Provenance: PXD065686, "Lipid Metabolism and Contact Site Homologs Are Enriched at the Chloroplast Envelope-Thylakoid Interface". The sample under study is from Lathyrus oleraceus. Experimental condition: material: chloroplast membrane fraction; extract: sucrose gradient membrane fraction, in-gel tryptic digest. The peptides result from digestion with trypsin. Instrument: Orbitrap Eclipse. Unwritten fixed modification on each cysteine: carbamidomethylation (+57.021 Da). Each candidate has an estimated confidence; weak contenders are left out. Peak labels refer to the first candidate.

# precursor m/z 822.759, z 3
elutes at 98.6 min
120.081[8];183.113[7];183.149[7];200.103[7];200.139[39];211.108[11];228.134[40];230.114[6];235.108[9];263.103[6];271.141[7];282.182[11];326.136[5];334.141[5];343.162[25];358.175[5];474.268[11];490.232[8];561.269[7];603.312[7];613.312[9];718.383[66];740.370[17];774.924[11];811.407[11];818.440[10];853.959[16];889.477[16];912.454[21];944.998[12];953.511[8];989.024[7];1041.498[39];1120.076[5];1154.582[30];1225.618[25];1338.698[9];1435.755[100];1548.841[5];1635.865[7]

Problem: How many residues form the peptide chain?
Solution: The peptide has 23 residues.

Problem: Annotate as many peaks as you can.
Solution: 474.268: y4, 603.312: y5 +E, 740.370: y6 +H, 811.407: y7 +A, 912.454: y8 +T, 1041.498: y9 +E, 1154.582: y10 +I, 1225.618: y11 +A, 613.312: y11(2+), 1338.698: y12 +L, 1435.755: y13 +P, 718.383: y13(2+), 1548.841: y14 +L, 774.924: y14(2+), 1635.865: y15 +S, 818.440: y15(2+), 853.959: y16(2+) +A, 889.477: y17(2+) +A, 953.511: y18(2+) +Q, 989.024: y19(2+) +A, 1120.076: y21(2+) +DF, 228.134: b2 +NL, 343.162: b3 +D, 490.232: b4 +F, 561.269: b5 +A, 944.998: y18-NH3(2+), 211.108: b2-NH3, 326.136: b3-NH3, 200.139: a2, 200.103: int. AQ, 230.114: int. AAS, 235.108: int. DF-CO, 263.103: int. DF, 271.141: int. AQA, 282.182: int. PLA, 334.141: int. DFA, 358.175: int. QAAS, 120.081: imm F

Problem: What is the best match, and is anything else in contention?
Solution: NLDFAQAASLPLAIETAHEGLER - confident

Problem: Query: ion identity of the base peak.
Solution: m/z 1435.755 corresponds to y13, i.e. the last 13 residues (PLAIETAHEGLER), charge 1+.

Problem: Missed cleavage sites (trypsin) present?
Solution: Missed cleavages: none.

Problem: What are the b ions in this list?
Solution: b2, b3, b4 and b5.

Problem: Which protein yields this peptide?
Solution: Enoyl reductase (ER) domain-containing protein (KIW84_043701, A0A9D4XEI3, Pisum sativum), residues 201 to 223.